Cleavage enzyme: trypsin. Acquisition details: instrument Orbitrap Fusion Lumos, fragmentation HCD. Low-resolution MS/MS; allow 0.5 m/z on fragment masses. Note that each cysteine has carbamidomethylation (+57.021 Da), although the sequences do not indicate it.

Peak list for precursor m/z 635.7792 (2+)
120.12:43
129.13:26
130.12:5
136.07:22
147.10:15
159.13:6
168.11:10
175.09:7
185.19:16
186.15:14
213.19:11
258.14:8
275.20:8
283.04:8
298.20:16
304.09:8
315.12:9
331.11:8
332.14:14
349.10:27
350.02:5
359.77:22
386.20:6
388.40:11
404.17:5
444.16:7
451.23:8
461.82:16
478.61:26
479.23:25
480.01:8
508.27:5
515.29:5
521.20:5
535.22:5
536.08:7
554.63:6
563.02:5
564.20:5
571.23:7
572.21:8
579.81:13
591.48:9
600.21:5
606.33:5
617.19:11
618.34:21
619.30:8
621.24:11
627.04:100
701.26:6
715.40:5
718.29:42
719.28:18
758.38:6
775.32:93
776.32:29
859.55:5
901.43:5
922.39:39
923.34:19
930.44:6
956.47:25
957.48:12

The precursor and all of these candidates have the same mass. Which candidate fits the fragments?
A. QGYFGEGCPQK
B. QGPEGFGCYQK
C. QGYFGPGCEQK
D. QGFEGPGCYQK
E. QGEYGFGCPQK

C fits best.

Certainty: very strong
Peaks accounted for:
F immonium	120.12
y1-H2O	129.13
Y immonium	136.07
y1	147.10
b2-H2O	168.11
y2-NH3	258.14
y2	275.20
b3-H2O	331.11
b3-NH3	332.14
b3	349.10
b3 iso1	350.02
y6++	359.77
y3-H2O	386.20
y7++	388.40
y3	404.17
y8++	461.82
b4-NH3	479.23
b5-H2O	535.22
y4	564.20
y10++	572.21
y5	621.24
precursor-H2O++	627.04
y6-NH3	701.26
y6	718.29
y6 iso1	719.28
y7-NH3	758.38
y7	775.32
y7 iso1	776.32
y8	922.39
y8 iso1	923.34